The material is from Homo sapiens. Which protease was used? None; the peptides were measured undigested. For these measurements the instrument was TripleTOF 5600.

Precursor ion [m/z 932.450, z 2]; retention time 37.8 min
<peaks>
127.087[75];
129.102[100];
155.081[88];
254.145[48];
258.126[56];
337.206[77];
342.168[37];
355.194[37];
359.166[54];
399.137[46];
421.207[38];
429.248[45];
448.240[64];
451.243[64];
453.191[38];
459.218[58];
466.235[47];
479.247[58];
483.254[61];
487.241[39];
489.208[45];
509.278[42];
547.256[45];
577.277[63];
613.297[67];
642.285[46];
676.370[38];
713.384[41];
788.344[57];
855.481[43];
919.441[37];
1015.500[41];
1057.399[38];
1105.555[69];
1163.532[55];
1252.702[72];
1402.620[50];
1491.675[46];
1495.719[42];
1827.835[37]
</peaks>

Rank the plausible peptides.
  GPVTQEFWDNLEKETA | very high, 99%

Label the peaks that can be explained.
a2 (127.087), b2 (155.081), b3 (254.145), b4 (355.194), y4 (448.240), b5-NH3 (466.235), b5 (483.254), y5 (577.277), y8 (919.441), y12-H2O (1491.675)

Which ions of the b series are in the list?
b2, b3, b4 and b5.

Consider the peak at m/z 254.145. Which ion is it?
m/z 254.145 = b3; the first 3 residues (GPV), charge 1+.

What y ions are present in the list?
y4, y5 and y8.

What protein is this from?
Apolipoprotein A-I (APOA1, P15497, Bos taurus), residues 88 to 103.